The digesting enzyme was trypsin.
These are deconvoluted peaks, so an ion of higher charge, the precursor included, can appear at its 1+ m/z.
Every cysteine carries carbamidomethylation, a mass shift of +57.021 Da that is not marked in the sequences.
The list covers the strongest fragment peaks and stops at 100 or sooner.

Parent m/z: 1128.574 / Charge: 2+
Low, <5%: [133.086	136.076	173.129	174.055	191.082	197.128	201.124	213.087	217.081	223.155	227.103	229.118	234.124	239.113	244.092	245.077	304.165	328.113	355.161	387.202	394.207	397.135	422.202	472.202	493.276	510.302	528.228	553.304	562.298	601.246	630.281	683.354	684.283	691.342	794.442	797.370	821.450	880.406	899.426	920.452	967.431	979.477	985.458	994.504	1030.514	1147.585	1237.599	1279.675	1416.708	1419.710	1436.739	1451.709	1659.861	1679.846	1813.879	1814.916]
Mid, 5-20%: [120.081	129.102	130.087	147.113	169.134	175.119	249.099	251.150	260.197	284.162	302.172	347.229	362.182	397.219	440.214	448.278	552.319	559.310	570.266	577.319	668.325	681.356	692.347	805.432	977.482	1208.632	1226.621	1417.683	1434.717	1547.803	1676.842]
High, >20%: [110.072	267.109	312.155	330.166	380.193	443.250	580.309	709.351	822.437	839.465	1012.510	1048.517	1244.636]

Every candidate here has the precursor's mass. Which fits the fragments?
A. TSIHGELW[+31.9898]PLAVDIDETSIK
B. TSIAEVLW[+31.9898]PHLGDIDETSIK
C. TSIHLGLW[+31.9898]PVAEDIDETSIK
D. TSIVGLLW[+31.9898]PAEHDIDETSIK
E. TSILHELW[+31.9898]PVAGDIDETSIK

Option E. Match counts for b and y ions: 12 for A, 13 for B, 12 for C, 11 for D and 20 for E.

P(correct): 90%
Annotated peaks: y1 147.113, y2 260.197, y3 347.229, y4 448.278, y5 577.319, y6 692.347, y7 805.432, y8 920.452, y9 977.482, y10 1048.517, y11 1147.585, y12 1244.636, b3 302.172, b5 552.319, b6 681.356, b7 794.442, b8 1012.510, b10 1208.632, b11 1279.675, b13 1451.709, y1-H2O 129.102, y1-NH3 130.087, y5-H2O 559.310, y10-H2O 1030.514, y12-H2O 1226.621, b3-H2O 284.162, b8-H2O 994.504, internal-AGD 244.092, internal-LHE-H2O 362.182, internal-LHE 380.193, internal-PVAGD 440.214, internal-ILHE 493.276, immonium H 110.072